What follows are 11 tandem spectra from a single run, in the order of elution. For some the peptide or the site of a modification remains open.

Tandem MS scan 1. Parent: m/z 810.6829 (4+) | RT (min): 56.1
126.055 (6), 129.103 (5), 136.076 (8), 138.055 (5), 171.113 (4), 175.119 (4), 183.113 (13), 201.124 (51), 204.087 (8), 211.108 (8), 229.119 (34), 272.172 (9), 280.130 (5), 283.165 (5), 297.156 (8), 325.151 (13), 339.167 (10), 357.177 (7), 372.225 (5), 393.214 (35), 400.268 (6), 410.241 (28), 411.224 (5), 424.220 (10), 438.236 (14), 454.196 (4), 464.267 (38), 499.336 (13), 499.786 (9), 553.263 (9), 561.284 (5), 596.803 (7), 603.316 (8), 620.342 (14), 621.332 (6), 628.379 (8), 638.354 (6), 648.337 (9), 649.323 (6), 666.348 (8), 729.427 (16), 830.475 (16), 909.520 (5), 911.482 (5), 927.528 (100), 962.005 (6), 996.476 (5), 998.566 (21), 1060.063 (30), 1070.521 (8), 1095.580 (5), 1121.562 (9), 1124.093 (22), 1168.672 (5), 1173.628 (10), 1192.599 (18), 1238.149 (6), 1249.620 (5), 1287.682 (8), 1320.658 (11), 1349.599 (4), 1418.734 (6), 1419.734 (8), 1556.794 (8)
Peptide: EVINQ[Ammonia-loss]VVEVGAPVTHKGDESGLAPTTEVKPR (prob. 65%) or EVIN[Ammonia-loss]QVVEVGAPVTHKGDESGLAPTTEVKPR (prob. 5%)
These differ only in where the modification sits.
Matched peaks for the leading candidate:
126.055 6 none
129.103 5 none
136.076 8 none
138.055 5 none
171.113 4 int GL
175.119 4 y_1
183.113 13 none
201.124 51 a_2
204.087 8 none
211.108 8 b_2-H2O
229.119 34 b_2
272.172 9 y_2
280.130 5 none
283.165 5 none
297.156 8 none
325.151 13 int NQ[Ammonia-loss]V
339.167 10 int INQ[Ammonia-loss]
357.177 7 int EVGA
372.225 5 none
393.214 35 none
400.268 6 y_3
410.241 28 none
411.224 5 none
424.220 10 int NQ[Ammonia-loss]VV
438.236 14 b_4-H2O
454.196 4 none
464.267 38 y_8++
499.336 13 y_4
499.786 9 y_9++
553.263 9 none
561.284 5 none
596.803 7 none
603.316 8 none
620.342 14 none
621.332 6 none
628.379 8 y_5
638.354 6 a_6
648.337 9 b_6-H2O
649.323 6 b_6-NH3
666.348 8 b_6
729.427 16 y_6
830.475 16 y_7
909.520 5 y_8-H2O
911.482 5 y_17++
927.528 100 y_8
962.005 6 y_18++
996.476 5 none
998.566 21 y_9
1060.063 30 y_20++
1070.521 8 none
1095.580 5 y_21++
1121.562 9 none
1124.093 22 y_22++
1168.672 5 y_11
1173.628 10 y_23++
1192.599 18 none
1238.149 6 y_24++
1249.620 5 none
1287.682 8 y_25++
1320.658 11 none
1349.599 4 none
1418.734 6 none
1419.734 8 none
1556.794 8 y_15

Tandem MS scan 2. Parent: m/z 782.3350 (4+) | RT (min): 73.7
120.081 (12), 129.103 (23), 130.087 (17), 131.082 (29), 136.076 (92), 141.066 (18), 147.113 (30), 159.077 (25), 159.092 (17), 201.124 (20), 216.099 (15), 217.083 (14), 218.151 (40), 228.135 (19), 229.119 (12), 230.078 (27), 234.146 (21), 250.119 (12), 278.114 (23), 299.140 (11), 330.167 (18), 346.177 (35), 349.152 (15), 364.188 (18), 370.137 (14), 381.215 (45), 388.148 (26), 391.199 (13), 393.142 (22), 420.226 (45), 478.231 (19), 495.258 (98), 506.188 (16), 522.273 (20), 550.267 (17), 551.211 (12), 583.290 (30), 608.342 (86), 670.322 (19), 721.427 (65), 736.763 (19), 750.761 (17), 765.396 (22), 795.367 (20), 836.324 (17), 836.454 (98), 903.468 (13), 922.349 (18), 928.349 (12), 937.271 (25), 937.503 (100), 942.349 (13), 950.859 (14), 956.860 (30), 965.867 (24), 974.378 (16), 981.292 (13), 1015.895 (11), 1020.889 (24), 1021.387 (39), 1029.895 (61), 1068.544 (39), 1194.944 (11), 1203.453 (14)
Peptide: GTNDYYNDPNGNHLTESQMTDLINYAK with a calcium ion in place of two protons (+37.947 Da); the site is not settled (prob. 90%)
Matched peaks:
120.081 12 none
129.103 23 y_1-H2O
130.087 17 y_1-NH3
131.082 29 a_2
136.076 92 Y immonium
141.066 18 b_2-H2O
147.113 30 y_1
159.077 25 b_2
159.092 17 none
201.124 20 y_2-NH3
216.099 15 int TN
217.083 14 int ES
218.151 40 y_2
228.135 19 int IN
229.119 12 int DL
230.078 27 int ND
234.146 21 none
250.119 12 int YN-CO
278.114 23 int YN
299.140 11 none
330.167 18 int TDL
346.177 35 none
349.152 15 int NYA
364.188 18 y_3-NH3
370.137 14 b_4-H2O
381.215 45 y_3
388.148 26 b_4
391.199 13 int INY
393.142 22 int NDY
420.226 45 none
478.231 19 y_4-NH3
495.258 98 y_4
506.188 16 none
522.273 20 none
550.267 17 none
551.211 12 b_5
583.290 30 none
608.342 86 y_5
670.322 19 none
721.427 65 y_6
736.763 19 none
750.761 17 b_13++
765.396 22 none
795.367 20 none
836.324 17 none
836.454 98 y_7
903.468 13 none
922.349 18 b_16++
928.349 12 none
937.271 25 none
937.503 100 y_8
942.349 13 none
950.859 14 none
956.860 30 b_17-H2O++
965.867 24 b_17++
974.378 16 none
981.292 13 b_8
1015.895 11 none
1020.889 24 b_18-H2O++
1021.387 39 b_18-NH3++
1029.895 61 b_18++
1068.544 39 y_9
1194.944 11 b_21-NH3++
1203.453 14 b_21++

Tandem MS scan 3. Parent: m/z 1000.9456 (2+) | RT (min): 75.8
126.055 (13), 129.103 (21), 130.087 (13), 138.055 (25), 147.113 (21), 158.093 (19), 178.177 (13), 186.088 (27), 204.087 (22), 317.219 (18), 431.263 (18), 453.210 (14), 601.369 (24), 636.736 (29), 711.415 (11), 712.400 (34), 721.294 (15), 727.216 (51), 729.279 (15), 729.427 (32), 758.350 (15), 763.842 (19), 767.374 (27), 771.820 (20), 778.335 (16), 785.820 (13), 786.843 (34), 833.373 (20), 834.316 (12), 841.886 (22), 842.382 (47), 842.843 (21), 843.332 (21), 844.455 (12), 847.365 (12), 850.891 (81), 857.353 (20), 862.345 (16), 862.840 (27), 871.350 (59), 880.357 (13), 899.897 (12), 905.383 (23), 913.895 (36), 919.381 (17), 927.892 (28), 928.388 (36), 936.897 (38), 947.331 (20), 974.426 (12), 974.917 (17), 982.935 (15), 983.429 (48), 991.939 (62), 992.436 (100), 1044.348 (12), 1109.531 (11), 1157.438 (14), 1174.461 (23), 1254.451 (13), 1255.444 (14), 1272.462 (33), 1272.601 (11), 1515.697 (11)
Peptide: unassigned

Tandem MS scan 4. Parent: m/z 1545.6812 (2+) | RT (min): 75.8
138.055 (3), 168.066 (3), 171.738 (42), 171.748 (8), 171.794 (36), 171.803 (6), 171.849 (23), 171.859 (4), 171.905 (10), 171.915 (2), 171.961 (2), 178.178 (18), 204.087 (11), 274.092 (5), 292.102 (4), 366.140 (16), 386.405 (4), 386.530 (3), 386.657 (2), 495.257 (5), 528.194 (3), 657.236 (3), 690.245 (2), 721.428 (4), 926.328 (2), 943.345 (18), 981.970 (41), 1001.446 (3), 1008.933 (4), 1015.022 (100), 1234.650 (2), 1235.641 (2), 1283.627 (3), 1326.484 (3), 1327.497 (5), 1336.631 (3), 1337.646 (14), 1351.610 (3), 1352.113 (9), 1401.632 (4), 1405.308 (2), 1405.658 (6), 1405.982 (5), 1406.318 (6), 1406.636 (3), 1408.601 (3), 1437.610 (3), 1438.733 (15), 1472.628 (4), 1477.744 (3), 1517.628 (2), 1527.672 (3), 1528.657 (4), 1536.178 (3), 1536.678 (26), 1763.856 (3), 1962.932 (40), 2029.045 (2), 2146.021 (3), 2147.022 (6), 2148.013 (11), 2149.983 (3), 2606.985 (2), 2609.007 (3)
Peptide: GTNDYYNDPN[Deamidated]GNHLTESQMTDLINYAK isolated at M+1 (prob. 20%) or GTNDYYNDPNGN[Deamidated]HLTESQMTDLINYAK isolated at M+1 (prob. 10%)
Matched peaks for the leading candidate:
138.055 3 none
168.066 3 none
171.738 42 none
171.748 8 none
171.794 36 none
171.803 6 none
171.849 23 none
171.859 4 none
171.905 10 none
171.915 2 none
171.961 2 none
178.178 18 none
204.087 11 none
274.092 5 none
292.102 4 none
366.140 16 none
386.405 4 none
386.530 3 none
386.657 2 none
495.257 5 y_4
528.194 3 none
657.236 3 none
690.245 2 none
721.428 4 y_6
926.328 2 b_8-NH3
943.345 18 b_8
981.970 41 none
1001.446 3 none
1008.933 4 none
1015.022 100 none
1234.650 2 none
1235.641 2 none
1283.627 3 y_11
1326.484 3 b_12
1327.497 5 b_12 M+1
1336.631 3 none
1337.646 14 none
1351.610 3 y_23++
1352.113 9 y_23++ M+1
1401.632 4 none
1405.308 2 none
1405.658 6 none
1405.982 5 none
1406.318 6 none
1406.636 3 none
1408.601 3 none
1437.610 3 none
1438.733 15 none
1472.628 4 none
1477.744 3 none
1517.628 2 none
1527.672 3 none
1528.657 4 none
1536.178 3 p-H2O++
1536.678 26 p-NH3++
1763.856 3 y_15
1962.932 40 none
2029.045 2 none
2146.021 3 none
2147.022 6 y_19
2148.013 11 y_19 M+1
2149.983 3 none
2606.985 2 none
2609.007 3 none

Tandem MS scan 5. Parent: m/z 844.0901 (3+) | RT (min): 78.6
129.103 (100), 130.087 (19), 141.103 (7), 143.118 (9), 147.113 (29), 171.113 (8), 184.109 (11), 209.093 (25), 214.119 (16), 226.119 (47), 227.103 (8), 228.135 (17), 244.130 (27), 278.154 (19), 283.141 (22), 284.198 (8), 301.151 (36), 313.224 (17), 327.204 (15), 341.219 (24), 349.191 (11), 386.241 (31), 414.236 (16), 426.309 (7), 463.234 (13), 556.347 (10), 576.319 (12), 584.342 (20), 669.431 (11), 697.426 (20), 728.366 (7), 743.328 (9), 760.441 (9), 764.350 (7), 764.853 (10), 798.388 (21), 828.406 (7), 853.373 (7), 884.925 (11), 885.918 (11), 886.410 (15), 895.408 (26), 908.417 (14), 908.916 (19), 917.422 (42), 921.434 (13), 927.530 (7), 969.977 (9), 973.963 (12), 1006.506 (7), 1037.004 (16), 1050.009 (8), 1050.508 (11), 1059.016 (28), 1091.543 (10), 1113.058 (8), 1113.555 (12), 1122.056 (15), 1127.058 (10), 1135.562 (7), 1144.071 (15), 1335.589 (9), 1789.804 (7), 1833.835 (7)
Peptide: unknown

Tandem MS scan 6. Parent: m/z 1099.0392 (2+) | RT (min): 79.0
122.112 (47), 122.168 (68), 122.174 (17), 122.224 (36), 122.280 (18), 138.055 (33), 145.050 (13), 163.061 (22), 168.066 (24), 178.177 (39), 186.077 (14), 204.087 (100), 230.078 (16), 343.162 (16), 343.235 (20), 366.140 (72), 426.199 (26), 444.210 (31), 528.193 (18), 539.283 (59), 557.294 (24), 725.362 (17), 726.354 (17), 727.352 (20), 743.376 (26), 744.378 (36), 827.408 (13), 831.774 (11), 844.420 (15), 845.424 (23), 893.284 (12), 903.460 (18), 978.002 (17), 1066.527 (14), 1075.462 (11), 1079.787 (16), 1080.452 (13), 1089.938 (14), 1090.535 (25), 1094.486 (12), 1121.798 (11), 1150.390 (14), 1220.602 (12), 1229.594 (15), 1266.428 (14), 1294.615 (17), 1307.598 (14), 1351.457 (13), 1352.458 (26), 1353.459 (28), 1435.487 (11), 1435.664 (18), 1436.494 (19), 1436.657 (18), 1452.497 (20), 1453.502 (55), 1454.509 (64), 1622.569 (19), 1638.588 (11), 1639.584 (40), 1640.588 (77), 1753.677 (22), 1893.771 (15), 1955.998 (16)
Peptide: GWSVLQ[Ammonia-loss]ADKYYPNEGYPVK (prob. 25%)
Matched peaks:
122.112 47 none
122.168 68 none
122.174 17 none
122.224 36 none
122.280 18 none
138.055 33 none
145.050 13 none
163.061 22 none
168.066 24 none
178.177 39 none
186.077 14 none
204.087 100 none
230.078 16 none
343.162 16 none
343.235 20 y_3
366.140 72 none
426.199 26 none
444.210 31 none
528.193 18 none
539.283 59 none
557.294 24 none
725.362 17 b_7
726.354 17 none
727.352 20 none
743.376 26 none
744.378 36 none
827.408 13 none
831.774 11 none
844.420 15 none
845.424 23 none
893.284 12 none
903.460 18 y_8
978.002 17 none
1066.527 14 y_9
1075.462 11 none
1079.787 16 none
1080.452 13 none
1089.938 14 none
1090.535 25 p-NH3++
1094.486 12 none
1121.798 11 none
1150.390 14 none
1220.602 12 none
1229.594 15 y_10
1266.428 14 none
1294.615 17 b_11
1307.598 14 none
1351.457 13 none
1352.458 26 none
1353.459 28 none
1435.487 11 none
1435.664 18 none
1436.494 19 none
1436.657 18 none
1452.497 20 none
1453.502 55 none
1454.509 64 none
1622.569 19 none
1638.588 11 none
1639.584 40 none
1640.588 77 none
1753.677 22 none
1893.771 15 none
1955.998 16 none

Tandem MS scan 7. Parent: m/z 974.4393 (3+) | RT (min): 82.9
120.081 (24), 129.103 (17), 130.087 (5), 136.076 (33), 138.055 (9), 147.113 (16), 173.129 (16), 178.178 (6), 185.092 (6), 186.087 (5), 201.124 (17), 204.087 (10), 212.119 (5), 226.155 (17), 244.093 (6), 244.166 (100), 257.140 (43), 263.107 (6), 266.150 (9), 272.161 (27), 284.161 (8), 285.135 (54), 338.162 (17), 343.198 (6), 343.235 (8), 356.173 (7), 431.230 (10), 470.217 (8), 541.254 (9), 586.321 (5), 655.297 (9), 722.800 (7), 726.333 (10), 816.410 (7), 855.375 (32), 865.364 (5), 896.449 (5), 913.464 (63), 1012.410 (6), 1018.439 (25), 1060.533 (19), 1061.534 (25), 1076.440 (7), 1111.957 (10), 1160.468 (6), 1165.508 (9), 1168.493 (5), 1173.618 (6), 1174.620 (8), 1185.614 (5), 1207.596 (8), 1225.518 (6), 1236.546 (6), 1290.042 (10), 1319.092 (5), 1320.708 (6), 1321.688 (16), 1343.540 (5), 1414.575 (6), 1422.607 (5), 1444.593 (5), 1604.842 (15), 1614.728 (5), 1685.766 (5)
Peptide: HFANANAEYFAADYESAEQALNEVPK with a sodium ion in place of a proton (+21.982 Da) (unlocalised) (prob. 90%)
Matched peaks:
120.081 24 F immonium
129.103 17 y_1-H2O
130.087 5 y_1-NH3
136.076 33 Y immonium
138.055 9 none
147.113 16 y_1
173.129 16 none
178.178 6 none
185.092 6 none
186.087 5 int AN
201.124 17 none
204.087 10 none
212.119 5 none
226.155 17 y_2-H2O
244.093 6 int NE
244.166 100 y_2
257.140 43 a_2
263.107 6 none
266.150 9 none
272.161 27 none
284.161 8 none
285.135 54 b_2
338.162 17 b_3-H2O
343.198 6 none
343.235 8 y_3
356.173 7 b_3
431.230 10 none
470.217 8 b_4
541.254 9 b_5
586.321 5 y_5
655.297 9 b_6
722.800 7 b_13++
726.333 10 b_7
816.410 7 none
855.375 32 b_8
865.364 5 none
896.449 5 none
913.464 63 none
1012.410 6 b_18++
1018.439 25 b_9
1060.533 19 none
1061.534 25 none
1076.440 7 b_19++
1111.957 10 b_20++
1160.468 6 none
1165.508 9 b_10
1168.493 5 b_21++
1173.618 6 none
1174.620 8 none
1185.614 5 y_11
1207.596 8 none
1225.518 6 b_22++
1236.546 6 b_11
1290.042 10 b_23++
1319.092 5 y_24++
1320.708 6 none
1321.688 16 none
1343.540 5 none
1414.575 6 none
1422.607 5 none
1444.593 5 b_13
1604.842 15 none
1614.728 5 y_14
1685.766 5 y_15

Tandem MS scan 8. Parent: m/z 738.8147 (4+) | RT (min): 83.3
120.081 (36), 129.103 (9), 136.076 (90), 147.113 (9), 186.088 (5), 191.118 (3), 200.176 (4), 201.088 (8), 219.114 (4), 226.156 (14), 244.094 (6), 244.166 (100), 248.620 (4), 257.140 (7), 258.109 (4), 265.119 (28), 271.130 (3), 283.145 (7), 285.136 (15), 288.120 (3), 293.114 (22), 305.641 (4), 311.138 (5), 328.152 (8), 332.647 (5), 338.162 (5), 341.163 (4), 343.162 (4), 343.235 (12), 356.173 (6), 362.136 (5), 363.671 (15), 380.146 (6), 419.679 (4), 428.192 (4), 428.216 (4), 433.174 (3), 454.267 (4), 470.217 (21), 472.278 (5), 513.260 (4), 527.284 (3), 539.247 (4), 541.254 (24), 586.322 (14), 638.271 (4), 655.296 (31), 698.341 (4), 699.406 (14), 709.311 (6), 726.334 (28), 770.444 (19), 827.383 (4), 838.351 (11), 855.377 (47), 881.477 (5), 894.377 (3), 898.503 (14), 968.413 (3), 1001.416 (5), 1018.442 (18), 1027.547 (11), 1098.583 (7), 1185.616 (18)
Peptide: HFANANAEYFAADYESAEQALNEVPK, carrying an iron(III) ion in place of three protons (+52.911 Da) at an undetermined site (prob. 90%)
Matched peaks:
120.081 36 F immonium
129.103 9 y_1-H2O
136.076 90 Y immonium
147.113 9 y_1
186.088 5 int AN
191.118 3 int FA-CO
200.176 4 none
201.088 8 int AE
219.114 4 int FA
226.156 14 y_2-H2O
244.094 6 int NE
244.166 100 y_2
248.620 4 none
257.140 7 a_2
258.109 4 int EQ
265.119 28 int EY-CO
271.130 3 b_5++
283.145 7 int YF-CO
285.136 15 b_2
288.120 3 int ESA
293.114 22 int EY
305.641 4 none
311.138 5 int YF
328.152 8 b_6++
332.647 5 none
338.162 5 b_3-H2O
341.163 4 none
343.162 4 int NEV
343.235 12 y_3
356.173 6 b_3
362.136 5 int YES-H2O
363.671 15 b_7++
380.146 6 int YES
419.679 4 b_8-NH3++
428.192 4 b_8++
428.216 4 int ALNE
433.174 3 none
454.267 4 y_4-H2O
470.217 21 b_4
472.278 5 y_4
513.260 4 a_5
527.284 3 none
539.247 4 none
541.254 24 b_5
586.322 14 y_5
638.271 4 b_6-NH3
655.296 31 b_6
698.341 4 a_7
699.406 14 y_6
709.311 6 b_7-NH3
726.334 28 b_7
770.444 19 y_7
827.383 4 a_8
838.351 11 b_8-NH3
855.377 47 b_8
881.477 5 y_8-NH3
894.377 3 y_16++
898.503 14 y_8
968.413 3 none
1001.416 5 b_9-NH3
1018.442 18 b_9
1027.547 11 y_9
1098.583 7 y_10
1185.616 18 y_11

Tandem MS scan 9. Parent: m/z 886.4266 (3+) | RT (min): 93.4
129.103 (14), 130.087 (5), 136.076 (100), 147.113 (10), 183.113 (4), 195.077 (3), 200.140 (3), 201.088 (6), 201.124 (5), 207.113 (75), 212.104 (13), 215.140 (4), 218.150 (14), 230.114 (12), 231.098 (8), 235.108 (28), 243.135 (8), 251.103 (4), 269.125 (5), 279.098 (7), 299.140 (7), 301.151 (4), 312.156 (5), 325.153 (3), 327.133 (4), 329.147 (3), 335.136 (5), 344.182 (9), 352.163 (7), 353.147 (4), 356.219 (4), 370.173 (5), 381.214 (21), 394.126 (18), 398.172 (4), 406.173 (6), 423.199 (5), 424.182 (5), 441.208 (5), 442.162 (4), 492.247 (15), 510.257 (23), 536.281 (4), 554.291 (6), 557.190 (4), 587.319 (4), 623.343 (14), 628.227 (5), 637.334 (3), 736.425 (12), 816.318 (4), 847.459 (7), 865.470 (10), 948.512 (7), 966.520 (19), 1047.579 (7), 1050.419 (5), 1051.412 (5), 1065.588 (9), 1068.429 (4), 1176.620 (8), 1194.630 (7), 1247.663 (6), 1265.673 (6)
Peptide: unknown

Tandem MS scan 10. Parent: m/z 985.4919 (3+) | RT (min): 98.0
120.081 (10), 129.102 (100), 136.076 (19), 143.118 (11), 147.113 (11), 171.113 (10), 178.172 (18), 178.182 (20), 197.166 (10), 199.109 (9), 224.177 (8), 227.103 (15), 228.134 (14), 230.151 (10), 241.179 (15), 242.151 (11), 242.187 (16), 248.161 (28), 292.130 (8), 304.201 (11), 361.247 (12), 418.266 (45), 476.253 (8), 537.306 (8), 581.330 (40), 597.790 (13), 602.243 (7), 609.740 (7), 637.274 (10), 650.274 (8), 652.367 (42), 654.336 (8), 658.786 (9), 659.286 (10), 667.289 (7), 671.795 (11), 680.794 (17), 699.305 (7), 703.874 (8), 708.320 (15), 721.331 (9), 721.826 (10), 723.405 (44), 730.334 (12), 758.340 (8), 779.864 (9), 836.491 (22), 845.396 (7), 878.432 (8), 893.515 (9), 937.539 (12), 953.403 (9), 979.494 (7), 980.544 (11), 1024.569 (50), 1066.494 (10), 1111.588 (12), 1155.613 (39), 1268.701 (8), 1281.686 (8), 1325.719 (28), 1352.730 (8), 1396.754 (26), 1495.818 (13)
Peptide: KLPETGTHDSAGLVVAGLMSTLAAYGLTK + an iron(III) ion in place of three protons (+52.911 Da) (site open) (prob. 90%)
Matched peaks:
120.081 10 none
129.102 100 y_1-H2O
136.076 19 Y immonium
143.118 11 int GL-CO
147.113 11 y_1
171.113 10 int GL
178.172 18 none
178.182 20 none
197.166 10 none
199.109 9 int PE-CO
224.177 8 b_2-H2O
227.103 15 int PE
228.134 14 int VAG
230.151 10 y_2-H2O
241.179 15 none
242.151 11 int AGL
242.187 16 b_2
248.161 28 y_2
292.130 8 int AYG
304.201 11 none
361.247 12 y_3
418.266 45 y_4
476.253 8 none
537.306 8 none
581.330 40 y_5
597.790 13 none
602.243 7 none
609.740 7 none
637.274 10 none
650.274 8 none
652.367 42 y_6
654.336 8 none
658.786 9 none
659.286 10 none
667.289 7 none
671.795 11 b_13-H2O++
680.794 17 b_13++
699.305 7 none
703.874 8 none
708.320 15 none
721.331 9 b_14-H2O++
721.826 10 b_14-H2O++ M+1
723.405 44 y_7
730.334 12 b_14++
758.340 8 none
779.864 9 b_15++
836.491 22 y_8
845.396 7 none
878.432 8 none
893.515 9 none
937.539 12 y_9
953.403 9 none
979.494 7 p-H2O+++
980.544 11 none
1024.569 50 y_10
1066.494 10 none
1111.588 12 none
1155.613 39 y_11
1268.701 8 y_12
1281.686 8 none
1325.719 28 y_13
1352.730 8 none
1396.754 26 y_14
1495.818 13 y_15

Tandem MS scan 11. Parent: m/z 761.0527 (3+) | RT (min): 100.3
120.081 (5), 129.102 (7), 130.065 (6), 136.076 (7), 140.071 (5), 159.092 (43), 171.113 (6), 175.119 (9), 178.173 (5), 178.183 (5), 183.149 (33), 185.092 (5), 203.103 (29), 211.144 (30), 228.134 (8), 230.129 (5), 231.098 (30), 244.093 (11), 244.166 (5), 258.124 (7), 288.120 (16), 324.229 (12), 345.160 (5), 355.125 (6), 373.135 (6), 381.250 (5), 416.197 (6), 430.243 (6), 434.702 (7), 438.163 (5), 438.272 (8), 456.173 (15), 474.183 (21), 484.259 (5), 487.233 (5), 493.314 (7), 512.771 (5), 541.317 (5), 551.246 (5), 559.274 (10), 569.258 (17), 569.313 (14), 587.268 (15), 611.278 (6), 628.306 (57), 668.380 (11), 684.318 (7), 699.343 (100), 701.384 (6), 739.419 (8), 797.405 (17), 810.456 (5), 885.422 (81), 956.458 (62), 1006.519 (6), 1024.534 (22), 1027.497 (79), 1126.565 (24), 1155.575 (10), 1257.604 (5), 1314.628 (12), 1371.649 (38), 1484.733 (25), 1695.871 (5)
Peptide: TEGADIPIIGGMVAAWAD[Dehydrated]TPSAR (prob. 65%) or TEGADIPIIGGMVAAWADT[Dehydrated]PSAR (prob. 20%)
These differ only in where the modification sits.
Matched peaks for the leading candidate:
120.081 5 none
129.102 7 none
130.065 6 none
136.076 7 none
140.071 5 none
159.092 43 W immonium
171.113 6 int IG
175.119 9 y_1
178.173 5 none
178.183 5 none
183.149 33 int IP-CO
185.092 5 int PS
203.103 29 a_2
211.144 30 int IP
228.134 8 int IGG
230.129 5 int AW-CO
231.098 30 b_2
244.093 11 int GAD
244.166 5 none
258.124 7 int AW
288.120 16 b_3
324.229 12 int IPI
345.160 5 int GGMV
355.125 6 none
373.135 6 int EGAD
381.250 5 int PIIG
416.197 6 none
430.243 6 y_4
434.702 7 y_8-NH3++
438.163 5 none
438.272 8 int PIIGG
456.173 15 b_5-H2O
474.183 21 b_5
484.259 5 none
487.233 5 none
493.314 7 none
512.771 5 none
541.317 5 none
551.246 5 none
559.274 10 a_6
569.258 17 b_6-H2O
569.313 14 int PIIGGM
587.268 15 b_6
611.278 6 y_6-NH3
628.306 57 y_6
668.380 11 none
684.318 7 b_7
699.343 100 y_7
701.384 6 none
739.419 8 none
797.405 17 b_8
810.456 5 none
885.422 81 y_8
956.458 62 y_9
1006.519 6 b_11-H2O
1024.534 22 b_11
1027.497 79 y_10
1126.565 24 y_11
1155.575 10 b_12
1257.604 5 y_12
1314.628 12 y_13
1371.649 38 y_14
1484.733 25 y_15
1695.871 5 none

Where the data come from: Digestion protease: trypsin. Acquired on Orbitrap Fusion Lumos with HCD.